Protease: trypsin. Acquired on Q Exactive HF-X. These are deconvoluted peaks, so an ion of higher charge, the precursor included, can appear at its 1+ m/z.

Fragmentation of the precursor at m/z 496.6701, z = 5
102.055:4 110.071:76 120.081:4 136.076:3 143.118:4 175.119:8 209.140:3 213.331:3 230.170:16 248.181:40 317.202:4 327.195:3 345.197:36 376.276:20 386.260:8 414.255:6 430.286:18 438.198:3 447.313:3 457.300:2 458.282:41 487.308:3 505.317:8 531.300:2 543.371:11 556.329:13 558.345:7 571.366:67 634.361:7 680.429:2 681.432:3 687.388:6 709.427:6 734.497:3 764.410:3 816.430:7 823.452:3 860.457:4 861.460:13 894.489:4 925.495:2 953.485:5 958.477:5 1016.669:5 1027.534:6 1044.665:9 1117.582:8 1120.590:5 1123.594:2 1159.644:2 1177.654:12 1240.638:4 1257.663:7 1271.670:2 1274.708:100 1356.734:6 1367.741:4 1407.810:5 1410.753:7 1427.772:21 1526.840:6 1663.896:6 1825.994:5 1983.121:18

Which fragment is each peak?
102.055	immonium E
110.071	immonium H
175.119	y1
230.170	tag ion
317.202	b1
430.286	b2
531.300	y4
558.345	b3
687.388	b4
816.430	b5
823.452	y14-18^2+
925.495	a6
953.485	b6
1123.594	b8
1240.638	y10-17
1257.663	y10
1356.734	y11
1410.753	y12-17
1427.772	y12
1526.840	y13
1663.896	y14

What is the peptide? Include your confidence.
(tmt)-SLQEEHVAVAQLREEAERR [secure]

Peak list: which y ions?
y1, y4, y10, y11, y12, y13 and y14.

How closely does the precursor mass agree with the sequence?
The calculated m/z comes out at 496.6701, for an error of 0.0 ppm.

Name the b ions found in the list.
b1, b2, b3, b4, b5, b6 and b8.